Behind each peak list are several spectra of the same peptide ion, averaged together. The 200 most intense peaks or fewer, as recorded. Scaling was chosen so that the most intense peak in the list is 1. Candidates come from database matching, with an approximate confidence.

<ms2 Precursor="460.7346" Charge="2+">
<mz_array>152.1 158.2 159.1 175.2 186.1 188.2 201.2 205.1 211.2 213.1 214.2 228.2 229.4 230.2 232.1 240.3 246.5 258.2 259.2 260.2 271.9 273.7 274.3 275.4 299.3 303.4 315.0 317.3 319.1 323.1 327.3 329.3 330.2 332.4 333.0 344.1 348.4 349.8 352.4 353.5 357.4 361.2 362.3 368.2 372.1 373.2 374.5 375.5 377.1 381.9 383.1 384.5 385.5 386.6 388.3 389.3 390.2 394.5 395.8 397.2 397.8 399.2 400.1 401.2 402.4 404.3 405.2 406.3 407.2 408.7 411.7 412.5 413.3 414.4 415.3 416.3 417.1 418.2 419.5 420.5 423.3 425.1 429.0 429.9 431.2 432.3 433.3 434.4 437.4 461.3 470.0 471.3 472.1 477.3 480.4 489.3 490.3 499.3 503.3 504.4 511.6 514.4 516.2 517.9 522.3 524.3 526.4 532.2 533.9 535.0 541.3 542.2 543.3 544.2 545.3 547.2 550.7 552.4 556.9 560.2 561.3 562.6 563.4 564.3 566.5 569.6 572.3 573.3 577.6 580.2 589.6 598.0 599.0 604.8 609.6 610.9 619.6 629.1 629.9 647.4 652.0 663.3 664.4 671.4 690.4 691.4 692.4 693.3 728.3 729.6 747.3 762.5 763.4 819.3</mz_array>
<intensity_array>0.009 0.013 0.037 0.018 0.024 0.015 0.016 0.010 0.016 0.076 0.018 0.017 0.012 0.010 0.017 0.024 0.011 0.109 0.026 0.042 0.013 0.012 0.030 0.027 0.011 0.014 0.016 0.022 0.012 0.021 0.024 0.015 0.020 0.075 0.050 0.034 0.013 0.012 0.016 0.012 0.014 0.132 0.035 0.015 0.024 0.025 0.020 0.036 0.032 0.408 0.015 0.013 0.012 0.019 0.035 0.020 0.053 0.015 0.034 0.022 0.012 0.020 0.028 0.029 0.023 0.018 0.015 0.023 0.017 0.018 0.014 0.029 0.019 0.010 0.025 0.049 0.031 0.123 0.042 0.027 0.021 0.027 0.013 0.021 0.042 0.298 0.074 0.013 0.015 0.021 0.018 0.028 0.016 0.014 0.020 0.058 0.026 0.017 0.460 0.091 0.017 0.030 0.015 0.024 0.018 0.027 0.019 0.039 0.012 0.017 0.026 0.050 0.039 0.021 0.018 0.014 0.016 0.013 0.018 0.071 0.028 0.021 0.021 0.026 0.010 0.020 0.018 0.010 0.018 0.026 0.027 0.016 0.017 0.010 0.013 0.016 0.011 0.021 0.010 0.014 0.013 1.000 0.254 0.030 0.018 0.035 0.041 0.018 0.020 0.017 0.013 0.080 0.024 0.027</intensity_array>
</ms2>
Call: TGVC[Carbamidomethyl]AASVR, firm
Chemical formula: C36H65N13O13S
Calculated monoisotopic mass: 919.4546 Da
Matched intensity: 54%
Backbone bonds with an ion: 6 of 8
Organism: Escherichia coli
Order taken from the database: T1-G2, V8-R9
Fragment annotation: 159.1 [b2], 258.2 [b3], 274.3 [y2], 361.2 [y3], 362.3 [y3 iso1], 381.9 [y7(2+)], 415.3 [y4-17], 418.2 [b4], 432.3 [y4], 433.3 [y4 iso1], 471.3 [b5-18], 489.3 [b5], 490.3 [b5 iso1], 503.3 [y5], 504.4 [y5 iso1], 560.2 [b6], 561.3 [b6 iso1], 663.3 [y6], 664.4 [y6 iso1], 762.5 [y7], 763.4 [y7 iso1]

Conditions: The material is from Escherichia coli. Fragmentation | CID. MS2 resolution: low (0.5 m/z tolerance).